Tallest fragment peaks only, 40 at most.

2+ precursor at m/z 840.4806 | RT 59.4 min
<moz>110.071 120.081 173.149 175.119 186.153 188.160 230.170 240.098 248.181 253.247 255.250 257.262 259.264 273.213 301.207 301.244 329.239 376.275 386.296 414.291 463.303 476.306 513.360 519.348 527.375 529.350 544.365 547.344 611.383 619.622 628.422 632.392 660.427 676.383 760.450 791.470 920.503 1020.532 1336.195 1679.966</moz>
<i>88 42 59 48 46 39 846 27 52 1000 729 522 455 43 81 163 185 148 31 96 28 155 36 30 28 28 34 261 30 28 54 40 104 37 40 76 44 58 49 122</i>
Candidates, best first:
1) [TMT6plex]-VFAIMEQQQK[TMT6plex], almost certain
Elemental formula: C70[13C]8H128N16[15N]2O20S
Theoretical neutral mass: 1678.9482 Da
Precursor error: -0.9 ppm
Matched intensity: 37%
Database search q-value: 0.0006
Source protein: Anticodon-binding domain-containing protein (KIW84_062289, A0A9D4W8E6)
Location: 39-48
Species: Pisum sativum
Observed mass: 1678.947 Da
Order not shown by the fragments: none
Marked peaks:
| m/z | ion |
|---|---|
| 230.170 | whole tag |
| 547.344 | b3 |
| 329.239 | b1 |
| 301.244 | a1 |
| 476.306 | b2 |
| 376.275 | y1 |
| 660.427 | b4 |
| 791.470 | b5 |
| 1020.532 | y6 |
| 920.503 | b6 |
| 120.081 | imm(F) |
| 760.450 | y4 |
| 632.392 | y3 |
| 519.348 | a3 |

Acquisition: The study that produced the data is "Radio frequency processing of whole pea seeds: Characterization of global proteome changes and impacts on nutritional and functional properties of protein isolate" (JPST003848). The sample under study is from Lathyrus oleraceus subsp. oleraceus. Protease: trypsin. Run on Q Exactive.